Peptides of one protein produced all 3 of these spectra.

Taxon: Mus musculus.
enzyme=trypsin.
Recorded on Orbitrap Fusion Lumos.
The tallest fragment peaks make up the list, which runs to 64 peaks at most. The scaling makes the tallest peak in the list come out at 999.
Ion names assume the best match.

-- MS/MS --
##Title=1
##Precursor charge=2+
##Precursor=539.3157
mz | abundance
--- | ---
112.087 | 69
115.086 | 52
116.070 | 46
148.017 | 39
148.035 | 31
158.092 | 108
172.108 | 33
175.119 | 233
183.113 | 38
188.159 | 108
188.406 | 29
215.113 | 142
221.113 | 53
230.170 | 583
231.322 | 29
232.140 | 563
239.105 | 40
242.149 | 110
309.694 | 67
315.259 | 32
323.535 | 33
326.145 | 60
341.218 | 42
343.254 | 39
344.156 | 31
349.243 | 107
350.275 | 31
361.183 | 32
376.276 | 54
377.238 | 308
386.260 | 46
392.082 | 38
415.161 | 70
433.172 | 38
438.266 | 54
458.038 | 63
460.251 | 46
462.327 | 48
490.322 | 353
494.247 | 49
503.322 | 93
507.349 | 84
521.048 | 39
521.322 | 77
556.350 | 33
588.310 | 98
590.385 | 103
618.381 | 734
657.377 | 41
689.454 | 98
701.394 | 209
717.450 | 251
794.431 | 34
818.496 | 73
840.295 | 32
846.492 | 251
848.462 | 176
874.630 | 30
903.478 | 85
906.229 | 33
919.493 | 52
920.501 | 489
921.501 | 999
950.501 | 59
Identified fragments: y1 +R 175.12, y2 +G 232.14, y3 +E 361.18, y4 +V 460.25, y5 +Q 588.31, y6 +L 701.39, b1 +[TMT6plex]-F 377.24, b2 +L 490.32, b3 +Q 618.38, b4 +V 717.45, b5 +E 846.49, y1-NH3 158.09, y2-NH3 215.11, y3-NH3 344.16, a1 349.24, a2 462.33, a3 590.39, a4 689.45, a5 818.50, int LQ 242.15, int LQV 341.22, R-NH3 immonium 112.09, intact tag 230.17
Candidate: [TMT6plex]-FLQVEGR [confident, 99%]

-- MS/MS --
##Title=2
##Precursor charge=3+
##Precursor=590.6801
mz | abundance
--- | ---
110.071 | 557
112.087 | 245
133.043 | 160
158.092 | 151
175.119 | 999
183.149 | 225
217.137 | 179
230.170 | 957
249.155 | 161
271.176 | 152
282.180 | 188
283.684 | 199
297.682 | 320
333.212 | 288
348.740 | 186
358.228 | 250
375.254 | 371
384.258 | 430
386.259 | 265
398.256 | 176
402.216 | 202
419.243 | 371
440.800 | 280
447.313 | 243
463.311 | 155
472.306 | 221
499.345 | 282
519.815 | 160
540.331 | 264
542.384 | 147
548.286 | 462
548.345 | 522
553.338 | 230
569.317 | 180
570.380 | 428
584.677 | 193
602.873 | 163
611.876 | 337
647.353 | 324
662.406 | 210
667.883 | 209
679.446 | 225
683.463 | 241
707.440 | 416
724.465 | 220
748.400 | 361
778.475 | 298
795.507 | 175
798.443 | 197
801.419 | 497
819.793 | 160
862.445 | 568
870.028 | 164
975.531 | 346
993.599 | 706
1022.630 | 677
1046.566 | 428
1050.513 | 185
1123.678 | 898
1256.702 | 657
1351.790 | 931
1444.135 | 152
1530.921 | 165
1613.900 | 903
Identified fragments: y1 +R 175.12, y3 +ML 419.24, y4 +E 548.29, y5 +V 647.35, y6 +T 748.40, y7 +N 862.45, y8 +L 975.53, y9 +A 1046.57, y11 +PL 1256.70, b1 +[TMT6plex]-Q 358.23, b4 +RPL 724.47, b5 +A 795.51, b5++ 398.26, b7 +LN 1022.63, b8 +T 1123.68, b9++ +V 611.88, b10 +E 1351.79, y1-NH3 158.09, y2-NH3 271.18, y3-NH3 402.22, b2-NH3++ 249.16, b3-NH3++ 297.68, b4-NH3 707.44, b5-NH3 778.48, b8-H2O++ 553.34, b9-H2O++ 602.87, b10-NH3++ 667.88, prec-H2O+++ 584.68, int PLA 282.18, R-NH3 immonium 112.09, intact tag 230.17
Candidate: [TMT6plex]-QRPLALNTVEMLR [confident, 99%]

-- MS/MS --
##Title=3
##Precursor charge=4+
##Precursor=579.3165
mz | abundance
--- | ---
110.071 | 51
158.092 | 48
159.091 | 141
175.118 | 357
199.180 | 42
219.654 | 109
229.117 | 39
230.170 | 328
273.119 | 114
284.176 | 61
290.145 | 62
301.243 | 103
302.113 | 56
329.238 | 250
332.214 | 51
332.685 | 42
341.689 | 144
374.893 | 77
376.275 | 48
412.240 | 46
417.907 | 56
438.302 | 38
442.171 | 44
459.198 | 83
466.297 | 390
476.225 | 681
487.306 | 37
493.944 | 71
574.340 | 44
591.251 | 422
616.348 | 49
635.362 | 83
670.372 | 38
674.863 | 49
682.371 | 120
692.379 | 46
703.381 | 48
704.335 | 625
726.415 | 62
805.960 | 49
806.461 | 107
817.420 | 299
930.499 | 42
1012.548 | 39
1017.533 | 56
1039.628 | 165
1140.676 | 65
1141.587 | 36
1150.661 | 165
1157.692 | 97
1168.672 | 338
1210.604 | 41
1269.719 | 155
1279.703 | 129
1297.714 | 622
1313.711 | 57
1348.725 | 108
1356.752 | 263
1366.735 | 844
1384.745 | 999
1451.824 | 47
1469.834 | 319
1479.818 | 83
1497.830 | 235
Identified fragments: y1 +R 175.12, y2 +D 290.15, y3 +W 476.23, y4 +D 591.25, y5 +L 704.34, y6 +L 817.42, y7 +L 930.50, y8 +S 1017.53, b1 +[TMT6plex]-V 329.24, b2 +H 466.30, b3++ +T 284.18, b4 +D 682.37, b4++ 341.69, b5 +K[TMT6plex] 1039.63, b6 +E 1168.67, b7 +E 1297.71, b8 +S 1384.75, b9 +L 1497.83, b10++ +L 805.96, y1-NH3 158.09, y2-NH3 273.12, y3-NH3 459.20, b4-H2O++ 332.69, b6-H2O 1150.66, b7-H2O 1279.70, b8-H2O 1366.74, b9-H2O 1479.82, a1 301.24, a2 438.30, a6 1140.68, a7 1269.72, a8 1356.75, a9 1469.83, int LD 229.12, int DW 302.11, int K[TMT6plex]E 487.31, int TDK[TMT6plex] 574.34, int K[TMT6plex]EE 616.35, int TDK[TMT6plex]E 703.38, H immonium 110.07, W immonium 159.09, intact tag 230.17
Candidate: [TMT6plex]-VHTDK[TMT6plex]EESLLLDWDR [confident, 99%]

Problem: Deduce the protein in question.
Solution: DNA topoisomerase 3-beta-1 (Top3b, Q9Z321).

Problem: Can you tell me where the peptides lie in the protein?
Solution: FLQVEGR (101-107), VHTDKEESLLLDWDR (247-261), QRPLALNTVEMLR (296-308).

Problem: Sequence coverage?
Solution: 35 of 862 residues, which is 4%.